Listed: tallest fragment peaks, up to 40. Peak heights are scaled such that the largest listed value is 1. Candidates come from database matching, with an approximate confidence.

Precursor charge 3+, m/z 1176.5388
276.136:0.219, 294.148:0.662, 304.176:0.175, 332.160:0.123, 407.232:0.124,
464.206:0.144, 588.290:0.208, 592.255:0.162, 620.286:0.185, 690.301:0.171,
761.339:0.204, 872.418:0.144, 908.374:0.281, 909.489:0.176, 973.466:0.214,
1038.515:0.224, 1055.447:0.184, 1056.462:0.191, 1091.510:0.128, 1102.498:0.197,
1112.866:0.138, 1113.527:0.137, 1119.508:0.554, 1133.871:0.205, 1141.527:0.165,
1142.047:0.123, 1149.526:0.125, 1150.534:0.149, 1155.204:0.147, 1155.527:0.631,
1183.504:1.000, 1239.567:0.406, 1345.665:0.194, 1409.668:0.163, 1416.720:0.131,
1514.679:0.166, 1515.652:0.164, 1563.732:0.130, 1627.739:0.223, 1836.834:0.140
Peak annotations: 294.148: y2, 407.232: y3, 872.418: y7, 973.466: y8, 1102.498: y9, 1239.567: y10, 620.286: y10 2+, 1409.668: y12, 304.176: b2, 464.206: b3, 690.301: b5, 908.374: b7, 1055.447: b8, 1183.504: b9, 592.255: b9 2+, 1627.739: b13, 276.136: y2-H2O, 1038.515: y9-CH4SO, 588.290: y10-CH4SO 2+, 1345.665: y12-CH4SO, 1416.720: y13-CH4SO, 1836.834: y17-CH4SO, 332.160: int(PSF)
Best hit: FRC(cam)PESMFQPSFLGM(ox)ESAGIHETTYNSIM(ox)K
Reliability: highly likely, 90%
Modified residues: carbamidomethylation on C3, oxidation on M15 and oxidation on M29
Elemental formula: C153H231N39O49S4
Calculated mass: 3526.5666 Da
Share of listed intensity explained: 62%
Bond coverage: 14 of 29
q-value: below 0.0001
Protein: Actin (DPMN_146333, A0A9D4F5N1)
Protein's organism: Dreissena polymorpha
Residues the ladder does not order: F1-R2, P4-E5, S6-M7, P10-L13, G14-A18, G19-I20, T24-S27, M29-K30

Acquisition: Organism of origin: Dreissena polymorpha. Digested with trypsin. Measured on Q Exactive.